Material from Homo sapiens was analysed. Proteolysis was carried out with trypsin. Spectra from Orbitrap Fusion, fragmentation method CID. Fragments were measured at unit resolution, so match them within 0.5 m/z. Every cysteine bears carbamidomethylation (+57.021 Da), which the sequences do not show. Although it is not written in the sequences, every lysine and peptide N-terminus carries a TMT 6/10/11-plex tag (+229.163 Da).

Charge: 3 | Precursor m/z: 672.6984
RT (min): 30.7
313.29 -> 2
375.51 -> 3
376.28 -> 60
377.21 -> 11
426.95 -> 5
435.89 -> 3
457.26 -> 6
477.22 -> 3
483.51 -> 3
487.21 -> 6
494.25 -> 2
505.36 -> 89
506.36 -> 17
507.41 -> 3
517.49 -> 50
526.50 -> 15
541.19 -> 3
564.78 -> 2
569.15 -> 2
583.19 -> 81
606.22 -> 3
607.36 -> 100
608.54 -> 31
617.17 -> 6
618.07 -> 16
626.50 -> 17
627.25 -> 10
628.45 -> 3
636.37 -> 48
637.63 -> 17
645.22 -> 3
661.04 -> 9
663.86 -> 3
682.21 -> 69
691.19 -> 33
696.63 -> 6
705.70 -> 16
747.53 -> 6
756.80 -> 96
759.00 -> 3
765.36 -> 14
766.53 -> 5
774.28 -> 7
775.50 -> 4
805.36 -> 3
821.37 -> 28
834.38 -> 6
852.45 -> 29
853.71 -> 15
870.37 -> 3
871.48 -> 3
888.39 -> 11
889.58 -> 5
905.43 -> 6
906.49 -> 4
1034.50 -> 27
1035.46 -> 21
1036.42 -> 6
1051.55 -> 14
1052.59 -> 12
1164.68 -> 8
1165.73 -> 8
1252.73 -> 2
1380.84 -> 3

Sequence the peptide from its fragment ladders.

The precursor appears at m/z 672.6984 with charge 3+; its neutral mass is 2015.073 Da.

y series, read from the C-terminus, starting from water plus a proton (19.018):
y1 376.28: +357.26 = K(+229.16)
y2 505.36: +129.08 = E
y3 636.37: +131.01 = M
y4 765.36: +128.99 = E
y5 852.45: +87.09 = S
MH+ - last y ion: 1163.63 = an unassigned stretch

b ladder (N-terminus first), start = proton (1.007):
b2 494.25: +493.24 = a gap that fits T + Y, after taking off the terminal +229.16 (order open)
b3 607.36: +113.11 = L/I
b(n) 888.39: +281.03 = an unassigned stretch
b(n) 1051.55: +163.16 = Y
b(n) 1164.68: +113.13 = L/I
b(n) 1380.84: +216.16 = a gap that fits D + T, or E + S (order open)
Final b -> MH+ less water: 617.23 = an unassigned stretch

Reading, N- to C-terminus: [gap 493.24]L[gap 281.03]YLSEMEK (unresolved stretches are given as masses). Read L as L or I.

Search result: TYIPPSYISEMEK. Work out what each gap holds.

493.24: (tmt)-TY, 493.274 by calculation
281.03: PPS, 281.138 by calculation
Total: 2015.069 Da calculated, 2015.073 Da from the precursor.

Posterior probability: 99%
Explained peaks: 376.28: y1; 377.21: y1 isotope; 435.89: b6-18^2+; 483.51: y6^2+; 494.25: b2; 505.36: y2; 506.36: y2 isotope; 517.49: b7-18^2+; 526.50: b7^2+; 564.78: y7^2+; 583.19: b8^2+; 607.36: b3; 626.50: b9^2+; 636.37: y3; 682.21: b10-18^2+; 691.19: b10^2+; 705.70: y10^2+; 756.80: b11^2+; 765.36: y4; 766.53: y4 isotope; 821.37: b12^2+; 852.45: y5; 888.39: b6; 889.58: b6 isotope; 1051.55: b7; 1052.59: b7 isotope; 1164.68: b8; 1380.84: b10